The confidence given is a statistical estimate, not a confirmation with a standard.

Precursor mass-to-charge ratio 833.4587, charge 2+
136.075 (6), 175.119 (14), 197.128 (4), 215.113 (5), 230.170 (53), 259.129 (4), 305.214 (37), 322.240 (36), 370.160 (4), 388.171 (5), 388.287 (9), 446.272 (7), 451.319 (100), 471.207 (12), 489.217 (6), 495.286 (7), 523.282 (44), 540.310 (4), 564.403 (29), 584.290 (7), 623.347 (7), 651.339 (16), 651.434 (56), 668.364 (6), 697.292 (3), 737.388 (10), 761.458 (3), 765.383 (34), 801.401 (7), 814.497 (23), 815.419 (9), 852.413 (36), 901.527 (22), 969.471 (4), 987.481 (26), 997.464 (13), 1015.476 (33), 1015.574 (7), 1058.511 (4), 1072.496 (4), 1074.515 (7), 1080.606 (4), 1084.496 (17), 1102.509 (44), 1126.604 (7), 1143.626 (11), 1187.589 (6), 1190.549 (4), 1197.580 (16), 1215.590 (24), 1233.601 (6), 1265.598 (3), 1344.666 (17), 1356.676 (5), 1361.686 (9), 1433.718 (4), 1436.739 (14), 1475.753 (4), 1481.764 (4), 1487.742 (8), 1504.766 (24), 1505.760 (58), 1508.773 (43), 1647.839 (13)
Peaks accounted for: 451.319 is y1 +K[+304.2071]; 564.403 is y2 +I; 651.434 is y3 +S; 814.497 is y4 +Y; 901.527 is y5 +S; 1015.574 is y6 +N; 1143.626 is y7 +Q; 523.282 is b1 +[+304.2071]-W[+31.9898]; 651.339 is b2 +Q; 765.383 is b3 +N; 852.413 is b4 +S; 1015.476 is b5 +Y; 1102.509 is b6 +S; 1215.590 is b7 +I; 1126.604 is y7-NH3; 997.464 is b5-H2O; 1084.496 is b6-H2O; 1197.580 is b7-H2O; 495.286 is a1; 623.347 is a2; 737.388 is a3; 987.481 is a5; 1074.515 is a6; 136.075 is immonium Y; 305.214 is whole tag
Suggested sequence: [+304.2071]-W[+31.9898]QNSYSIK[+304.2071]
Probability correct: 90%
Theoretical neutral mass: 1664.9019 Da; Bond coverage: 7 of 7; Protein match: Ubiquitin-conjugating enzyme E2 variant 2 (Ube2v2, Q9D2M8); Position in protein: 109-116; Organism: Mus musculus

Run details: Sample species: Mus musculus. Conditions of this sample: strain: C57BL/6J; genotype: wild type; mixed in run: ages 6, 15, 24 and 30 months. Protease for the digest: trypsin. Instrument | Orbitrap Fusion Lumos.